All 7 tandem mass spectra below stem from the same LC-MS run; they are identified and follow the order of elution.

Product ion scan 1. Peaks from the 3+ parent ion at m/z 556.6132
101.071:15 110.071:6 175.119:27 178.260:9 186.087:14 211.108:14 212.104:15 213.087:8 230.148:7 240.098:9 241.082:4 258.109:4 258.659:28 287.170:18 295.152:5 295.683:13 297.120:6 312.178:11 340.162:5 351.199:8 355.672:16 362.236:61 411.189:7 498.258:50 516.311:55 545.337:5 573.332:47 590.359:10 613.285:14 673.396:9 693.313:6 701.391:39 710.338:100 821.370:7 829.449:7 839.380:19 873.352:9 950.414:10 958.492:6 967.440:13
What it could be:
1. (+304.21)-GPGGQQEPDWHR 0.99
Monoisotopic mass: 1666.8137 Da | Precursor error: +2.5 ppm | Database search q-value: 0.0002 | Source protein: Papilin (Papln, Q9EPX2) | Residues: 826-837 | Precursor neutral mass: 1666.818 Da
Matched peaks:
* 710.34 = y5
* 362.24 = b1
* 516.31 = b3
* 498.26 = y3
* 573.33 = b4
* 701.39 = b5
* 175.12 = y1
* 839.38 = y6
* 355.67 = y5 2+
* 212.10 = PGG internal
* 101.07 = Q immonium
* 613.29 = y4
* 186.09 = GQ internal
* 967.44 = y7
* 312.18 = y2
* 950.41 = y7-NH3
* 240.10 = QE-H2O internal
* 673.40 = a5
* 213.09 = PD internal
* 821.37 = y6-H2O
* 829.45 = b6
* 411.19 = y6-H2O 2+
* 693.31 = y5-NH3
* 110.07 = H immonium
* 958.49 = b7
* 545.34 = a4
* 340.16 = PGGQ internal
* 295.15 = y2-NH3
* 258.11 = QE internal

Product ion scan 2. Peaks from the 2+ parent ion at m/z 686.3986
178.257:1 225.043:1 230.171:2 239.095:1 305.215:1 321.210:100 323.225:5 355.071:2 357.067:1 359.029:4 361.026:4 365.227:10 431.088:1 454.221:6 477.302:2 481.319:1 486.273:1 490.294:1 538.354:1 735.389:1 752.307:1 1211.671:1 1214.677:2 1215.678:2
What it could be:
1. (+304.21)-ATEEVSK(+304.21) 0.90
Monoisotopic mass: 1370.7902 Da | Precursor error: -5.5 ppm | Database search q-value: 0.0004 | Source protein: Calcium-binding protein 39 (Cab39, Q06138) | Residues: 39-45 | Precursor neutral mass: 1370.783 Da
Matched peaks:
* 477.30 = b2
* 538.35 = y2
* 735.39 = b4
* 305.22 = whole tag

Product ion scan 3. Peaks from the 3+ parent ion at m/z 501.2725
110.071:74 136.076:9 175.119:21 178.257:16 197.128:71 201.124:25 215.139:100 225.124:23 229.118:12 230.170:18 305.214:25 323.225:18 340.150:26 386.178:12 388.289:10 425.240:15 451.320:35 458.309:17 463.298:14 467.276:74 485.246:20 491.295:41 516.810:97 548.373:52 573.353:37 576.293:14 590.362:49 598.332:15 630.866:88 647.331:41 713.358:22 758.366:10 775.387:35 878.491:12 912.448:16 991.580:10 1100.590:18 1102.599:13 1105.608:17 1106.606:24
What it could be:
1. (+304.21)-WVHQAC(+57.02)LQR 0.99
Monoisotopic mass: 1500.7944 Da | Precursor error: +0.8 ppm | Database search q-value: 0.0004 | Source protein: E3 ubiquitin-protein ligase MARCHF5 (Marchf5, Q3KNM2) | Residues: 41-49 | Precursor neutral mass: 1500.796 Da
Matched peaks:
* 110.07 = H immonium
* 590.36 = b2
* 491.30 = b1
* 647.33 = y5
* 775.39 = y6
* 305.21 = whole tag
* 175.12 = y1
* 912.45 = y7
* 576.29 = y4
* 463.30 = a1
* 758.37 = y6-NH3

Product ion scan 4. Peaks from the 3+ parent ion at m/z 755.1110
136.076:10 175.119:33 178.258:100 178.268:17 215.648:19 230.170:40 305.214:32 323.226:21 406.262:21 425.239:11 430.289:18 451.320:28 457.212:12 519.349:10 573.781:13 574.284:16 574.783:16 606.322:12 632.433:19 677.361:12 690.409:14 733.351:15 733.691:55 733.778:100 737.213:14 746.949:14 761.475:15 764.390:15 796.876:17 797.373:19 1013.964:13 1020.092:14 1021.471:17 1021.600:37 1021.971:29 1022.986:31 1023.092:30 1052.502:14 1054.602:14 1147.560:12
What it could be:
1. (+304.21)-TIIETM(+15.99)K(+304.21)DQQK(+304.21) 0.90
Monoisotopic mass: 2262.3075 Da | Precursor error: +1.6 ppm | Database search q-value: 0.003 | Source protein: SH3 domain-containing kinase-binding protein 1 (Sh3kbp1, Q8R550) | Residues: 665-675 | Precursor neutral mass: 2262.311 Da
Matched peaks:
* 733.78 = parent-CH4SO 3+
* 305.21 = whole tag
* 451.32 = y1
* 406.26 = b1
* 632.43 = b3
* 761.48 = b4
* 690.41 = y3-NH3
* 519.35 = b2

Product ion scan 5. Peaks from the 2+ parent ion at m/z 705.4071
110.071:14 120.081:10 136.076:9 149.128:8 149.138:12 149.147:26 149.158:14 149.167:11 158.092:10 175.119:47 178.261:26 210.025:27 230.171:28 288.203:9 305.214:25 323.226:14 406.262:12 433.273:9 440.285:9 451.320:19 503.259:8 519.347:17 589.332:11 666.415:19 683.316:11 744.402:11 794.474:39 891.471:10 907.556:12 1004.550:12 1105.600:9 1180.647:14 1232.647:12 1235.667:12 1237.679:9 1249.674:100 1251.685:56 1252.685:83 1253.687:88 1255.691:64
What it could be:
1. (+304.21)-TLFQIQAER 0.99
Monoisotopic mass: 1408.7999 Da | Precursor error: -0.2 ppm | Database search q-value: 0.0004 | Source protein: UDP-N-acetylhexosamine pyrophosphorylase (Uap1, Q91YN5) | Residues: 134-142 | Precursor neutral mass: 1408.800 Da
Matched peaks:
* 175.12 = y1
* 794.47 = b4
* 305.21 = whole tag
* 666.42 = b3
* 519.35 = b2
* 907.56 = b5
* 1004.55 = y8
* 406.26 = b1
* 744.40 = y6
* 158.09 = y1-NH3
* 120.08 = F immonium
* 891.47 = y7
* 503.26 = y4

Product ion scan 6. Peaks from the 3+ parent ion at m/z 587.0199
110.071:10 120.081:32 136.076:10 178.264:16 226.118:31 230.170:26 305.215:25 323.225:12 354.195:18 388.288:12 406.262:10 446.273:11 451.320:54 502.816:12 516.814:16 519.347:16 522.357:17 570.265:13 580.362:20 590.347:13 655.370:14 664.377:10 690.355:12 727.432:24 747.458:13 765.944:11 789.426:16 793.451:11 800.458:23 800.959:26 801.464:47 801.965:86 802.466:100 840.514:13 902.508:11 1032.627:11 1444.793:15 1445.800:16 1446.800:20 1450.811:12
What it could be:
1. (+304.21)-MRDVILFEK(+304.21) 0.99
Monoisotopic mass: 1758.0359 Da | Precursor error: +1.1 ppm | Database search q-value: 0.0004 | Source protein: Plasminogen (Plg, P20918) | Residues: 88-96 | Precursor neutral mass: 1758.038 Da
Matched peaks:
* 451.32 = y1
* 120.08 = F immonium
* 305.22 = whole tag
* 727.43 = y3
* 580.36 = y2
* 354.20 = b3 2+
* 789.43 = b4-NH3
* 516.81 = b6 2+
* 840.51 = y4
* 590.35 = b7 2+
* 690.36 = b3-NH3
* 902.51 = b5-NH3
* 1032.63 = b6

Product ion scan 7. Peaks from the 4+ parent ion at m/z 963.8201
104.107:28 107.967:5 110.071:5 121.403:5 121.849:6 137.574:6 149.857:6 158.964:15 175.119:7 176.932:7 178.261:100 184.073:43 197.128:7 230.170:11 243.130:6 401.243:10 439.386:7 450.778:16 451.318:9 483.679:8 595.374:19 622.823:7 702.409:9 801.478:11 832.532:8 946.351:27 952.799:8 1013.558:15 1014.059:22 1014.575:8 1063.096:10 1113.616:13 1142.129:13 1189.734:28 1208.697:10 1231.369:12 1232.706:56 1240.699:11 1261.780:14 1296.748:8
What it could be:
1. (+304.21)-SGGPVVVLVQLEREEEVTGPVIAPLFPQK(+304.21)R 0.90
Monoisotopic mass: 3851.2170 Da | Precursor error: +8.9 ppm | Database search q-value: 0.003 | Source protein: U5 small nuclear ribonucleoprotein 200 kDa helicase (Snrnp200, Q6P4T2) | Residues: 2031-2060 | Precursor neutral mass: 3851.251 Da
Matched peaks:
* 1189.73 = y7
* 1014.06 = b16 2+ 13C
* 595.37 = y7 2+
* 1013.56 = b16 2+
* 1113.62 = b18 2+
* 1142.13 = b19 2+
* 801.48 = b6
* 1063.10 = b17 2+
* 702.41 = b5
* 832.53 = y4
* 175.12 = y1

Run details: organism=Mus musculus. Proteolytic enzyme: trypsin. Fragment spectra were generated by HCD and measured on Orbitrap Fusion Lumos.